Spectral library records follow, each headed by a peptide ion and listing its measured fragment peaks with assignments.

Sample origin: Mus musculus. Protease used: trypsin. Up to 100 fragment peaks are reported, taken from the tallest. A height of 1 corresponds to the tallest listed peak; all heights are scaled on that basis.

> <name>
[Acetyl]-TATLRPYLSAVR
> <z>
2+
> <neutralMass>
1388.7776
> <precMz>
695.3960
mass,intensity,Annotation
1359.6989,0.366,
1302.6641,0.065,
1233.6881,0.071,
1215.6671,0.375,b11
1187.6688,0.270,a11
1134.6522,0.174,
1116.6002,0.354,b10
1086.6013,0.236,
1057.6194,0.141,y9-NH3
1045.5568,0.111,b9
1027.5698,0.066,b9-H2O
978.5574,0.343,
959.5233,0.169,
958.5261,0.099,b8
944.5350,0.220,y8-NH3
939.5252,0.304,
865.4759,0.190,
848.4192,0.119,
826.4517,0.639,
805.4561,1.000,y7
792.9086,0.546,
784.4026,0.129,
783.9090,0.115,
775.9011,0.092,
775.3893,0.196,
772.4673,0.072,
769.4354,0.122,
752.3875,0.133,
744.3953,0.066,
735.8722,0.173,
735.3805,0.137,
686.3856,0.462,prec-H2O(2+)
680.3593,0.210,
673.3851,0.505,
668.3827,0.079,
664.3760,0.073,b6-H2O
653.3297,0.109,
646.2785,0.090,
585.3371,0.269,b5
569.3148,0.272,
537.8281,0.072,y9(2+)
535.2893,0.239,
528.9416,0.172,
499.2173,0.067,
432.2556,0.340,y4
411.2228,0.160,b4-H2O
394.1721,0.078,
387.1852,0.103,
354.2140,0.152,
353.2181,0.117,
345.2252,0.077,y3
337.1496,0.107,
325.2230,0.082,
316.1498,0.328,b3
314.1440,0.085,
298.1387,0.193,b3-H2O
283.1394,0.146,
272.1605,0.186,
272.1270,0.062,
268.1281,0.065,
257.1593,0.147,y2-NH3
254.1485,0.340,
246.1560,0.061,
243.1331,0.114,
240.1331,0.134,
235.0747,0.078,
232.1394,0.100,
229.1169,0.097,
226.1182,0.304,
215.1388,0.109,
212.8243,0.063,
207.0803,0.077,
201.1227,0.105,
200.1030,0.064,
198.1234,0.081,
197.1279,0.091,
197.0912,0.145,b2-H2O
187.1439,0.115,
187.1068,0.197,a2
186.0881,0.095,
185.1282,0.397,
175.1188,0.925,y1
169.1324,0.126,
159.1124,0.298,
159.0912,0.101,
159.0770,0.090,
158.0923,0.145,y1-NH3
157.1332,0.254,
147.1129,0.072,
141.1021,0.098,
136.0756,0.173,imm(Y)
130.0863,0.106,
129.1025,0.252,
129.0662,0.065,
120.0808,0.311,
115.0867,0.199,
112.0876,0.067,imm(R-NH3)
110.0713,0.163,
102.0554,0.084,
101.0712,0.169,
$$$$
Probability correct: 0.99

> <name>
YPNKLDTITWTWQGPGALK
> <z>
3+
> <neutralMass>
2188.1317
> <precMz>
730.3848
mass,intensity,Annotation
1244.6375,0.129,y11
1144.5671,0.114,
1143.6044,0.173,y10
1127.4800,0.083,
1082.5031,0.068,
1046.5454,0.130,b9
1045.5750,0.079,
1044.5586,0.113,
1028.5356,0.090,b9-H2O
1025.0146,0.082,
997.4665,0.074,
989.4815,0.105,
972.9774,0.099,
957.5142,0.465,y9
945.5025,0.158,b8
942.5015,0.310,
931.4815,0.432,
924.9685,0.211,
924.4738,0.153,
917.4670,0.140,
889.4498,0.242,
888.9470,0.087,
860.4307,0.073,
856.4684,0.587,y8
852.4307,0.069,
832.4209,0.203,b7
830.4345,0.292,
814.4031,0.103,b7-H2O
799.4280,0.070,
744.3001,0.070,
713.3714,0.107,b6-H2O
701.8732,0.077,
686.3383,0.128,
670.3859,0.253,y7
653.3617,0.317,y7-NH3
652.3782,0.100,
616.3431,0.079,b5
602.3282,0.219,
594.2970,0.073,
553.2981,0.074,
542.3295,0.910,y6
542.2409,0.070,
503.2622,0.068,b4
487.3007,0.167,
485.3079,0.248,y5
472.2403,0.070,
454.2283,0.169,
428.7340,0.086,y8(2+)
396.2238,0.143,
394.1690,0.133,
366.1770,0.070,
359.2413,0.066,
355.1620,0.193,
340.1981,0.084,internal-PNK
337.1497,0.066,
327.1669,0.169,
314.1707,0.070,
309.1553,0.069,
302.1230,0.081,
300.1567,0.070,
288.1348,0.212,
284.1720,0.226,
283.1417,0.093,internal-QGP
266.1592,0.115,
261.1234,0.079,b2
260.1962,0.199,y2
260.1401,0.216,
246.1556,0.101,
244.0917,0.078,
233.1279,0.092,a2
229.1185,0.122,
229.0928,0.076,
228.1332,0.110,
226.1185,0.100,internal-PGA
215.1386,0.083,
212.1021,0.084,internal-GPG
201.1227,0.153,
201.0863,0.138,
200.1390,0.220,
197.1277,0.115,
187.1436,0.121,
185.0918,0.076,
175.1193,0.257,
173.1280,0.146,
171.0916,0.173,
170.0596,0.074,
159.0914,1.000,imm(W)
147.1125,0.214,y1
144.0807,0.344,
141.0659,0.069,
136.0756,0.558,imm(Y)
132.0806,0.085,
130.0860,0.179,y1-NH3
130.0651,0.510,
129.1023,0.462,y1-H2O
129.0659,0.098,
120.0808,0.536,
110.0716,0.318,
102.0552,0.288,
101.0713,0.110,imm(Q)
$$$$
Probability correct: 0.99

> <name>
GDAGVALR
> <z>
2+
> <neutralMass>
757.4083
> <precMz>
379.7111
mass,intensity,Annotation
646.3504,0.169,
620.3177,0.107,
602.3591,0.075,
595.2830,0.214,
586.3667,0.544,y6
585.3414,0.077,
563.2928,0.091,
560.2916,0.060,
547.2518,0.158,
538.1973,0.156,
531.2871,0.077,
521.1741,0.122,
515.3297,1.000,y5
508.2490,0.128,
491.2825,0.079,
489.2665,0.211,
474.3027,0.196,
473.2852,0.074,
458.3080,0.373,y4
434.2178,0.070,
432.2274,0.068,
386.1877,0.063,
375.2221,0.068,
371.2415,0.086,
370.7415,0.061,
360.6710,0.308,
359.2392,0.815,y3
359.1907,0.131,
352.1594,0.107,
344.1619,0.096,
343.1586,0.088,internal-DAGV
342.2130,0.067,y3-NH3
330.6766,0.079,
329.1798,0.083,
323.1347,0.229,
322.1862,0.093,
312.1467,0.189,
310.1409,0.073,
303.6346,0.267,
301.1139,0.068,b4
288.2031,0.181,y2
283.1038,0.184,b4-H2O
278.1503,0.068,
274.1316,0.075,
271.1761,0.109,y2-NH3
260.1967,0.232,
255.1088,0.129,
251.1477,0.064,
247.1074,0.166,
246.1214,0.066,
244.1647,0.082,
244.0924,0.131,b3
230.0771,0.162,
228.1340,0.119,internal-AGV
227.1021,0.092,
226.1177,0.108,
226.0820,0.081,b3-H2O
223.1076,0.100,
218.1500,0.143,
216.0984,0.079,a3
215.1392,0.072,
210.0873,0.071,
209.0905,0.081,
201.1228,0.117,
200.1390,0.142,
199.1069,0.086,
197.1282,0.208,
187.0715,0.069,
185.1649,0.066,
185.1284,0.077,
183.1126,0.095,
175.1189,0.900,y1
174.1235,0.083,
173.0557,0.315,b2
171.1128,0.082,
169.1329,0.065,
159.0761,0.123,
158.0922,0.203,y1-NH3
157.1335,0.081,
157.0964,0.081,
155.0810,0.093,
147.1127,0.555,
145.0608,0.194,a2
143.1179,0.130,
141.1019,0.077,
136.0756,0.887,
130.0863,0.365,
129.1023,0.928,
129.0661,0.134,
127.0501,0.469,
120.0810,0.279,
116.0708,0.065,
115.0868,0.112,
112.0871,0.083,imm(R-NH3)
112.0760,0.271,
110.0715,0.362,
106.0323,0.091,
104.0531,0.068,
102.0552,0.270,
101.0714,0.137,
$$$$
Probability correct: 0.99